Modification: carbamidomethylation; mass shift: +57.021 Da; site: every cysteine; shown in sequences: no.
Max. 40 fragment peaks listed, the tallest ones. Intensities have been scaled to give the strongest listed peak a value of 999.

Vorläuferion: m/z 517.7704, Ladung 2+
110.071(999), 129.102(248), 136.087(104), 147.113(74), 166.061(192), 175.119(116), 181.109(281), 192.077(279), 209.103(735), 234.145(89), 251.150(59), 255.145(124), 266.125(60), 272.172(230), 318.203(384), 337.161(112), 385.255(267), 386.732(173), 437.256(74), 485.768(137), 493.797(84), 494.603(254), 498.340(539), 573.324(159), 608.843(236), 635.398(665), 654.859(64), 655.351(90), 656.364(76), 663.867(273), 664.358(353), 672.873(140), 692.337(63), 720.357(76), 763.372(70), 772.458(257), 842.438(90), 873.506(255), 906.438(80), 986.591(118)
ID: KWM[+15.9949]PELSK
Confidence: 90%
Error: -0.4 ppm
Intensity explained: 12%
Bond coverage: 5 of 7
Taxon: Saccharomyces cerevisiae
Order not shown by the fragments: P4-L6
Fragment ions:
110.071(999) <?>, 129.102(248) <y1-18>, 136.087(104) <?>, 147.113(74) <y1>, 166.061(192) <?>, 175.119(116) <?>, 181.109(281) <?>, 192.077(279) <?>, 209.103(735) <?>, 234.145(89) <y2>, 251.150(59) <?>, 255.145(124) <?>, 266.125(60) <?>, 272.172(230) <?>, 318.203(384) <?>, 337.161(112) <?>, 385.255(267) <?>, 386.732(173) <?>, 437.256(74) <?>, 485.768(137) <prec-64(2+)>, 493.797(84) <?>, 494.603(254) <?>, 498.340(539) <?>, 573.324(159) <y5>, 608.843(236) <?>, 635.398(665) <?>, 654.859(64) <?>, 655.351(90) <?>, 656.364(76) <y6-64>, 663.867(273) <?>, 664.358(353) <?>, 672.873(140) <?>, 692.337(63) <?>, 720.357(76) <y6>, 763.372(70) <?>, 772.458(257) <?>, 842.438(90) <y7-64>, 873.506(255) <?>, 906.438(80) <y7>, 986.591(118) <?>
Likely interfering peptide: AHQTELTHHLLPR, 3+, precursor 518.28. Ions: y1 175.119, b2 209.103, y2 272.172, b3 337.161, y3 385.255, y4 498.340, y5 635.398, y6 772.458, y7 873.506, y8 986.591

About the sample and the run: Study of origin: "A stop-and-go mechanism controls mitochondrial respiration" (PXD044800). The sample is from Saccharomyces cerevisiae. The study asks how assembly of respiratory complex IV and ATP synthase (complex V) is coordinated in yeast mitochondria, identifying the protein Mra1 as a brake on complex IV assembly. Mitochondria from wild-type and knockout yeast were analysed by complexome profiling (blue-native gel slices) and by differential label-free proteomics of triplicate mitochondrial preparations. Sample conditions: material: mitochondria. The protease here was trypsin. Instrument for these spectra: Orbitrap Exploris 480.